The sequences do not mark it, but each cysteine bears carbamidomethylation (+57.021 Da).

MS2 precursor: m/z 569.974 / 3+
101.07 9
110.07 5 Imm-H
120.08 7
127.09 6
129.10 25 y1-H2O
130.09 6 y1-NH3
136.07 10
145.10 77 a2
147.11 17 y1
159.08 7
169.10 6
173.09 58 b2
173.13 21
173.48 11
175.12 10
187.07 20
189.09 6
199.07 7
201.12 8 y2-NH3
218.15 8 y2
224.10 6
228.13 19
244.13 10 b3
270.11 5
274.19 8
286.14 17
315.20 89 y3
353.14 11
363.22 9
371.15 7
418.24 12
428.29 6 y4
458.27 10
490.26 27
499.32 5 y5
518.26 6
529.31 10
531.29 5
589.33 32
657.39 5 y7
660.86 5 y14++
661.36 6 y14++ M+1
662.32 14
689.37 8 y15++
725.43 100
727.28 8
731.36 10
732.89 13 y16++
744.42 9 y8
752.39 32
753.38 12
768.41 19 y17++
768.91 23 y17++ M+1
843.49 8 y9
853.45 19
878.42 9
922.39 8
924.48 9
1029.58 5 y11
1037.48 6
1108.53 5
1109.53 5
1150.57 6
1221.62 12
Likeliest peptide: TAASGPGHSVVSSAAIPAK - 99%
Modifications: none
Molecular formula: C73H122N22O25
Intensity explained: 43%
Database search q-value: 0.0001
Measured neutral mass: 1706.900 Da
Order taken from the database: T1-A2, P6-H8, S9-V10, S13-A14
Likely interfering peptide: ESATYVSEVR [z=2] - y1 175.12, y2 274.19, y4 490.26, y5 589.33, y6 752.39, y8 924.48

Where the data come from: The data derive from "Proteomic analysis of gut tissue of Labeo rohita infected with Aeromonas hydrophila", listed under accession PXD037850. Material from Labeo rohita was analysed. Conditions of this sample: material: intestine tissue; treatment: vehicle (PBS injection); time: 48 hours post infection. Protein cleavage by trypsin. Setup: Orbitrap Fusion, HCD.